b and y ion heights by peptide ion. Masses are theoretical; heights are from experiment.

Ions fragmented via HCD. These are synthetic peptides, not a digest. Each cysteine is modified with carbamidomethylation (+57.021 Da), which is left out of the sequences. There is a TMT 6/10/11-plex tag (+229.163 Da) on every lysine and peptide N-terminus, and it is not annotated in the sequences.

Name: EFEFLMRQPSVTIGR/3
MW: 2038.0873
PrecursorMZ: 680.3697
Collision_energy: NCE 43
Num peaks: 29
175.119 699 y1+
232.140 200 y2+
345.224 150 y3+
359.213 470 b1+
365.216 30 y7++
429.246 50 y8++
446.272 190 y4+
506.281 270 b2+
507.296 90 y9++
545.341 100 y5+
572.816 50 y10++
591.813 200 b7++
629.358 30 y11++
632.373 200 y6+
635.324 999 b3+
655.842 130 b8++
702.893 150 y12++
704.368 20 b9++
729.425 749 y7+
747.884 250 b10++
767.414 30 y13++
782.392 769 b4+
797.418 90 b11++
840.948 110 y14++
847.942 60 b12++
857.484 200 y8+
895.476 340 b5+
932.995 60 b14++
1026.517 80 b6+

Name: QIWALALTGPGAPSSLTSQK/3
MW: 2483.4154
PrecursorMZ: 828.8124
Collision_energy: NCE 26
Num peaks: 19
376.276 200 y1+
504.334 67 y2+
538.811 466 y8++
574.330 67 y9++
591.366 133 y3+
651.367 533 y11++
679.878 266 y12++
692.414 200 y4+
728.429 133 b4+
822.462 133 y15++
841.513 266 b5+
912.550 400 b6+
1025.635 266 b7+
1076.615 999 y8+
1126.682 266 b8+
1183.704 133 b9+
1301.726 67 y11+
1358.748 67 y12+
1408.815 133 b12+

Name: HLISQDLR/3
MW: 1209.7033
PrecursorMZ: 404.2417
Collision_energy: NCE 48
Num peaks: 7
175.119 400 y1+
184.118 80 b1++
288.203 589 y2+
367.229 999 b1+
403.230 20 y3+
480.313 100 b2+
618.321 40 y5+

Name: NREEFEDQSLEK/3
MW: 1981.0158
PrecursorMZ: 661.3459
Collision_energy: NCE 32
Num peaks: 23
250.661 20 b2++
309.705 10 y3++
315.182 30 b3++
376.276 160 y1+
379.703 90 b4++
453.238 30 b5++
505.318 260 y2+
517.759 130 b6++
539.285 40 y7++
575.272 999 b7++
618.402 150 y3+
639.302 210 b8++
682.818 170 b9++
705.434 190 y4+
739.360 70 b10++
758.399 10 b4+
803.881 70 b11++
833.493 210 y5+
905.468 30 b5+
948.520 40 y6+
1034.510 20 b6+
1149.537 40 b7+
1224.631 10 y8+

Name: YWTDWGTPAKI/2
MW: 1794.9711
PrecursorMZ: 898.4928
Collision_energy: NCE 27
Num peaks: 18
393.234 450 b1+
489.360 90 y2+
560.397 30 y3+
579.313 210 b2+
657.450 609 y4+
680.361 140 b3+
758.497 90 y5+
795.387 999 b4+
815.519 310 y6+
832.945 689 b10++
981.467 200 b5+
1001.598 719 y7+
1038.488 60 b6+
1116.625 130 y8+
1139.536 290 b7+
1217.673 150 y9+
1307.626 40 b9+
1403.752 140 y10+

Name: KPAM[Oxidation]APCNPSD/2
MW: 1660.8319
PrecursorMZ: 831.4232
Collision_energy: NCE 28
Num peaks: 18
221.077 20 y2+
318.130 410 y3+
432.173 100 y4+
487.299 130 b5++
535.825 30 b6++
587.428 500 b1+
592.203 10 y5+
615.841 110 b7++
672.862 999 b8++
689.256 260 y6+
721.388 50 b9++
760.293 70 y7+
764.904 210 b10++
902.553 80 b4+
973.591 240 b5+
1075.418 110 y10+
1230.674 40 b7+
1344.717 150 b8+

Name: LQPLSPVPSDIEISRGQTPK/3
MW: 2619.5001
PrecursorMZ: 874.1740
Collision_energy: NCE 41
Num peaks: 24
343.254 809 b1+
376.276 200 y1+
471.313 999 b2+
473.328 440 y2+
558.340 110 y8++
568.366 80 b3+
574.376 70 y3+
622.862 30 y9++
679.404 310 y10++
681.450 150 b4+
702.435 30 y4+
759.456 120 y5+
768.482 180 b5+
828.960 290 y13++
927.020 110 y15++
964.603 110 b7+
970.536 50 y16++
1002.589 30 y7+
1075.605 60 y18++
1115.673 30 y8+
1263.715 20 b10+
1357.800 50 y10+
1656.912 70 y13+
1853.033 20 y15+

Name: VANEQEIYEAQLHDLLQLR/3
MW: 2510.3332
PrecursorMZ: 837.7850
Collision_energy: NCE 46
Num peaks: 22
175.119 340 y1+
288.203 100 y2+
329.239 559 b1+
400.276 440 b2+
416.262 90 y3+
447.761 60 y7++
514.319 739 b3+
529.346 120 y4+
642.430 569 y5+
643.361 639 b4+
757.457 290 y6+
771.420 579 b5+
894.516 200 y7+
900.462 999 b6+
1007.600 100 y8+
1013.547 210 b7+
1135.658 30 y9+
1176.610 40 b8+
1206.695 50 y10+
1305.652 30 b9+
1335.738 30 y11+
1498.801 30 y12+

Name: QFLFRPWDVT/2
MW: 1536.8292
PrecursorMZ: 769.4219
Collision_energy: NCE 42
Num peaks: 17
120.066 30 y1+
219.134 20 y2+
358.229 659 b1+
461.279 170 b5++
505.297 819 b2+
602.845 40 b7++
617.293 90 y5+
618.381 999 b3+
660.359 769 b8++
709.893 40 b9++
765.450 420 b4+
773.394 40 y6+
920.462 80 y7+
921.551 30 b5+
1033.547 80 y8+
1180.615 190 y9+
1319.710 100 b8+

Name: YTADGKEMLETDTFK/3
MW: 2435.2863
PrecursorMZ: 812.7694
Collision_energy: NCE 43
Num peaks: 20
376.276 999 y1+
393.234 699 b1+
494.281 350 b2+
523.344 300 y2+
547.816 90 b6++
565.318 120 b3+
612.337 410 b7++
624.392 679 y3+
677.857 170 b8++
680.345 879 b4+
734.400 70 b9++
737.367 80 b5+
739.419 110 y4+
798.921 100 b10++
840.466 240 y5+
850.471 50 y10++
878.981 60 y11++
906.958 80 b12++
969.509 100 y6+
1022.537 50 y14++

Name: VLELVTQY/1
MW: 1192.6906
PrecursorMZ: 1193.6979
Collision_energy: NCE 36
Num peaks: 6
329.239 310 b1+
442.323 240 b2+
571.365 999 b3+
684.449 569 b4+
783.518 220 b5+
884.565 60 b6+

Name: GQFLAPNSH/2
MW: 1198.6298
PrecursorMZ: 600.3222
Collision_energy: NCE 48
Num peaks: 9
156.077 809 y1+
243.109 160 y2+
287.192 240 b1+
357.152 30 y3+
415.250 999 b2+
454.204 40 y4+
562.319 969 b3+
675.403 390 b4+
746.440 110 b5+